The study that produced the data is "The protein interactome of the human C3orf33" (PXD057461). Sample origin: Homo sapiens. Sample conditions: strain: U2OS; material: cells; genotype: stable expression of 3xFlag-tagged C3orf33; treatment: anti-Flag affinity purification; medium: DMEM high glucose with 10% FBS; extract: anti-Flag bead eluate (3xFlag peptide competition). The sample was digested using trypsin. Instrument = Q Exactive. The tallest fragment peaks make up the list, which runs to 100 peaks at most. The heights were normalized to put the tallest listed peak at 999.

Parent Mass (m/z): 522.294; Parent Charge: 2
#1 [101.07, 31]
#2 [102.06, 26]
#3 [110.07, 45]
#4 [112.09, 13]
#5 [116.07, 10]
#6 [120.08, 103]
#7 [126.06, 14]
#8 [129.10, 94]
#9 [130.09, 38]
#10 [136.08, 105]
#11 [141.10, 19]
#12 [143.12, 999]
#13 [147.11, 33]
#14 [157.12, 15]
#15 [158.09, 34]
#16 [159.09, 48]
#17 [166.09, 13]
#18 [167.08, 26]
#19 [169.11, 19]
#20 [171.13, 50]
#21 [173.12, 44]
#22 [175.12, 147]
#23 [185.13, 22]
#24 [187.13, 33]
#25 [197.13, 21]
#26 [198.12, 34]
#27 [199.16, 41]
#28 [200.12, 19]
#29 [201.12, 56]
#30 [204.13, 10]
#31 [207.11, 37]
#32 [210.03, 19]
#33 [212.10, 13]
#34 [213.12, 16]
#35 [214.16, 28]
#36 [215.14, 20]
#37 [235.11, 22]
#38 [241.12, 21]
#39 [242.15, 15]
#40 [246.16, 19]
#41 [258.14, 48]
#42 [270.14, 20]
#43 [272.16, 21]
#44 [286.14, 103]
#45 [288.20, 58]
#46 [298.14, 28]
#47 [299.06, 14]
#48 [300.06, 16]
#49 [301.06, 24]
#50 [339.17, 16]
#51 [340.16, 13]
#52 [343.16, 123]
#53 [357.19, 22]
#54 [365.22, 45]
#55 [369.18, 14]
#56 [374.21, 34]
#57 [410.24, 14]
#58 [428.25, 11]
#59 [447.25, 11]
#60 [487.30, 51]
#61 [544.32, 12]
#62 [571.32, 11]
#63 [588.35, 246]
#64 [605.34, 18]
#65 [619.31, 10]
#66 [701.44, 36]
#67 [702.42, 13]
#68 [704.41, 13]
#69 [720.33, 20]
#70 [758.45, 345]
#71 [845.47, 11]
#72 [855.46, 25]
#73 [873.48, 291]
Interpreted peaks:
y1: 175.12
y2: 246.16
y3: 374.21
y4: 487.30
y5: 588.35
y7: 758.45
y8: 873.48
b2: 286.14
b3: 343.16
y1-NH3: 158.09
y3-NH3: 357.19
y5-NH3: 571.32
y8-H2O: 855.46
a1: 143.12
a2: 258.14
IT-H2O internal: 197.13
IQ-CO internal: 214.16
IT internal: 215.14
IQ internal: 242.15
GIT internal: 272.16
imm. Q: 101.07
imm. R-NH3: 112.09
Candidates, best first:
  [+57.0215]-IDGITIQAR, probability 85%
Mods: carbamidomethylation on the N-terminus; Monoisotopic mass: 1042.5771 Da; Matched intensity: 64%; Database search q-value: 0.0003; Protein: Spectrin alpha chain, non-erythrocytic 1 (SPTAN1, Q13813); Position in protein: 734-742; Protein's organism: Homo sapiens; Observed mass: 1042.573 Da; Residues whose order the peaks leave open: none